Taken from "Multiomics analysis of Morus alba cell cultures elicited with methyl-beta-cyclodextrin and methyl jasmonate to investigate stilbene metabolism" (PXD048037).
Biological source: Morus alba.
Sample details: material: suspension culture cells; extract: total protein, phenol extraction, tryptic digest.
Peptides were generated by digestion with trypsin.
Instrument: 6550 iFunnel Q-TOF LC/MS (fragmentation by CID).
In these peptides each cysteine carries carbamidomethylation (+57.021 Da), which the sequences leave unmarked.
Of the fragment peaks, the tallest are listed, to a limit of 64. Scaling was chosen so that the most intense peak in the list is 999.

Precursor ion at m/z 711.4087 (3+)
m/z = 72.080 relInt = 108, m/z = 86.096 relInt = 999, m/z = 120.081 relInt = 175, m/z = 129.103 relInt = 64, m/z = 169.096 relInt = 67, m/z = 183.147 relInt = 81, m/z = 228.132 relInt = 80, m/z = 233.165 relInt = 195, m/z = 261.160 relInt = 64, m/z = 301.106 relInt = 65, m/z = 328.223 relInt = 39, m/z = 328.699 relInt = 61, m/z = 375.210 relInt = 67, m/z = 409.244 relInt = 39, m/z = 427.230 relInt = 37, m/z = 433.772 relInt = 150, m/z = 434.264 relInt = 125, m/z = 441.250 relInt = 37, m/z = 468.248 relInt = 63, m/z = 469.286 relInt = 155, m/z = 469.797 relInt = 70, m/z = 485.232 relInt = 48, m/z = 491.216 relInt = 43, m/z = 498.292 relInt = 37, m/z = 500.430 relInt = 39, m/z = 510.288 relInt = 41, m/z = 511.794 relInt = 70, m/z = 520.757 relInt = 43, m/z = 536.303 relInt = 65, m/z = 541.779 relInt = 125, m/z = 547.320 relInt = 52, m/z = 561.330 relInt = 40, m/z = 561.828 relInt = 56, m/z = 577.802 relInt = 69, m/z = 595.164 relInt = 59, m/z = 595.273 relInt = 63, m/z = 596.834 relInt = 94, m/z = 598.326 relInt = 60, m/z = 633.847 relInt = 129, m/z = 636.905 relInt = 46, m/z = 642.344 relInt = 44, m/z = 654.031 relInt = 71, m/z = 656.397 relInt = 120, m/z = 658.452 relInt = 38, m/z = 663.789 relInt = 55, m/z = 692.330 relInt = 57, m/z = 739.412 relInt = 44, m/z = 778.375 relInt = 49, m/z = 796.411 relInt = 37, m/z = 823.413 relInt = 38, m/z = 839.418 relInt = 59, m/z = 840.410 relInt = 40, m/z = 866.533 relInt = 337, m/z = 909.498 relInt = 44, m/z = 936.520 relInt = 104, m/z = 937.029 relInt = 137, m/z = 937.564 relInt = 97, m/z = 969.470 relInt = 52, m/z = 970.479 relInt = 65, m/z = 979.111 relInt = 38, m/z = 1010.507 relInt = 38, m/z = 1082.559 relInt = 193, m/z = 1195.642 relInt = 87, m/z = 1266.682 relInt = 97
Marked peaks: nothing assigned
Putative IDs: unidentified
Measured neutral mass: 2131.204 Da